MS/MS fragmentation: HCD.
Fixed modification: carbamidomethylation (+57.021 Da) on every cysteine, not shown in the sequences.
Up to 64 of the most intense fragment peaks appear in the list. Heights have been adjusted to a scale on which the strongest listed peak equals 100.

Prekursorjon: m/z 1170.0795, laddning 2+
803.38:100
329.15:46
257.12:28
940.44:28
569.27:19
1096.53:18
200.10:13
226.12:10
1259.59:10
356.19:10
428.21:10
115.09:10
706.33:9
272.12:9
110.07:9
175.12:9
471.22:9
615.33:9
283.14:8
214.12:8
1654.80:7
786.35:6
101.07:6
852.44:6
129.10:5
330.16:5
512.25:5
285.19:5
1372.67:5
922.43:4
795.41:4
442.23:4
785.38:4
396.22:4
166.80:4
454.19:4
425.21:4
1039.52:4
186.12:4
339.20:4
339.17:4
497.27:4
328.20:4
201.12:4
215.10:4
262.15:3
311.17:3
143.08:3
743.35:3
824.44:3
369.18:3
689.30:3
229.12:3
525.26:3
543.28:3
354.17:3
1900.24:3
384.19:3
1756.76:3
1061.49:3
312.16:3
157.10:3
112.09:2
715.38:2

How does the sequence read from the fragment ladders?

The neutral mass calculated from the precursor m/z 1170.0795 and charge 2+ is 2338.144 Da.

From the C-terminus, the y series, with water plus one proton (19.018) as its origin:
y1 175.12: +156.10 = R
y2 262.15: +87.03 = S
y3 425.21: +163.06 = Y
y4 512.25: +87.04 = S
y5 569.27: +57.02 = G
y6 706.33: +137.06 = H
y7 803.38: +97.05 = P
y8 940.44: +137.06 = H
y9 1039.52: +99.08 = V
y10 1096.53: +57.01 = G
y11 1259.59: +163.06 = Y
y12 1372.67: +113.08 = L/I
y ion 1654.80: +282.13 = a gap, not read here
Remaining mass between the last y ion and MH+: 684.35 = a gap, not read here

b series | from N-terminus | start H+ (1.007):
b ion 143.08: +142.07 = maybe A + A
b ion 200.10: +57.02 = G
b ion 257.12: +57.02 = G
b ion 356.19: +99.07 = V
b ion 471.22: +115.03 = D

b 471.22 plus y 1654.80 differs from the neutral mass plus two protons by 214.14 = a gap consistent with L/I + T

Result: [142.07 Da]GGVD[214.14 Da][282.13 Da]LYGVHPHGSYSR, incomplete where a mass is shown. L = Leu or Ile.

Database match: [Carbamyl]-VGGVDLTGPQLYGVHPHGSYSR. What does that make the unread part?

142.07 Da is [Carbamyl]-V, whose residues add up to 142.074.
214.14 Da is LT, whose residues add up to 214.132.
282.13 Da is GPQ, whose residues add up to 282.133.
Calculated mass 2338.145 Da; observed 2338.144 Da.

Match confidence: 0.99
Marked peaks: immonium Q (101.07), immonium H (110.07), immonium R-NH3 (112.09), a1+ (115.09), internal-GV-CO (129.10), b1+ (143.08), internal-GV (157.10), y1+ (175.12), b2+ (200.10), internal-DL-CO (201.12), internal-GGV (214.12), internal-VD (215.10), internal-PQ (226.12), internal-DL (229.12), b3+ (257.12), y2+ (262.15), internal-GVD (272.12), internal-GPQ (283.14), a4+ (328.20), internal-GGVD (329.15), internal-PQL (339.20), b4+ (356.19), internal-TGPQ (384.19), internal-GPQL (396.22), y3+ (425.21), b5+ (471.22), y4+ (512.25), y5+ (569.27), y6-NH3+ (689.30), y6+ (706.33), y7-NH3+ (786.35), y7+ (803.38), y8-H2O+ (922.43), y8+ (940.44), y9+ (1039.52), y10+ (1096.53), y11+ (1259.59), y12+ (1372.67), y15+ (1654.80)